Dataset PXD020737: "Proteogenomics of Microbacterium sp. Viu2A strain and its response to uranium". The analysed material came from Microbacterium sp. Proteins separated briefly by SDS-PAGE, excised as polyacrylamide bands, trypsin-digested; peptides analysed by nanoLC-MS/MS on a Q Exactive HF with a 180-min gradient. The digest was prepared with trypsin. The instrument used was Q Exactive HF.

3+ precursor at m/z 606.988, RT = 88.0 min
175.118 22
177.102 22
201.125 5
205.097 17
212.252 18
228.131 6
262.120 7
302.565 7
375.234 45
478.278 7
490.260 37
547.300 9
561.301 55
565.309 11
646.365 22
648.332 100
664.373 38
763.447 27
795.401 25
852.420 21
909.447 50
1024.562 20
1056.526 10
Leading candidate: VGAIHSVVFGGFSADSLR
Posterior probability: 75%
Other possibilities: IGAVHSVVFGGFSADSLR (prob. 20%)
Another sequence also explains some of the peaks.
Fragment annotation (first sequence):
175.118: y1
177.102: internal FG-CO
201.125: internal SL
205.097: internal FG
228.131: b3
262.120: internal FGG
375.234: y3
478.278: b5
490.260: y4
547.300: b6-H2O
561.301: y5
565.309: b6
646.365: b7-H2O
648.332: y6
664.373: b7
763.447: b8
795.401: y7
852.420: y8
909.447: y9
1024.562: b11
1056.526: y10